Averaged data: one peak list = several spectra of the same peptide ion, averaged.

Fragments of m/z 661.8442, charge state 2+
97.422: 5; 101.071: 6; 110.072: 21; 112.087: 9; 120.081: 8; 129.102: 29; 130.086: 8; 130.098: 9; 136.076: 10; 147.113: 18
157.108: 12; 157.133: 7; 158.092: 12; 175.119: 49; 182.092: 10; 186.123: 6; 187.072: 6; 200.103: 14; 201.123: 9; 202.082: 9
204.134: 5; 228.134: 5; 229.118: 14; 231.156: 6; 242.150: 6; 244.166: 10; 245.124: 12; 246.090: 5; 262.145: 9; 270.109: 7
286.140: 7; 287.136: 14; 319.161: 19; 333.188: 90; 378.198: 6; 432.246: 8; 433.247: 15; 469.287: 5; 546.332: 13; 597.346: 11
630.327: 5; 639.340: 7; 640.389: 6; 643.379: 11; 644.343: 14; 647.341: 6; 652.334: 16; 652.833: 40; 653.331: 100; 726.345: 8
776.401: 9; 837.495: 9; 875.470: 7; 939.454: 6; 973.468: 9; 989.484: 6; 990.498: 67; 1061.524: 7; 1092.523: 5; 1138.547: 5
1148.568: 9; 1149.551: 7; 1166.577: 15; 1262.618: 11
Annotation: y1 +R (175.119), y3 +AS (333.188), y6 +Y[Oxidation]VD (726.345), y11 (1166.577), b5 (469.287), b6 +Q (597.346), b7 +Y[Oxidation] (776.401), b8 +V (875.470), b9 +D (990.498), b11 +AS (1148.568), y1-H2O (157.108), y1-NH3 (158.092), y2-NH3 (245.124), y10-NH3 (1092.523), y11-NH3 (1149.551), b9-NH3 (973.468), prec-H2O²⁺ (652.833), prec-NH3²⁺ (653.331), int(DA) (187.072), int(VQ) (228.134), int(VDA) (286.140), imm. Q (101.071), imm. R-NH3 (112.087), imm. Y (136.076)
Call: RGGVVQY[Oxidation]VDASR
Confidence: 0.99
Mods: oxidation on Y7
Chemical formula: C55H91N19O19
Monoisotopic mass: 1321.6739 Da
Matched intensity: 56%
Residues the ladder does not order: G2-V5, A10-S11

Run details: The sample comes from Escherichia coli. Fragmentation was carried out by HCD.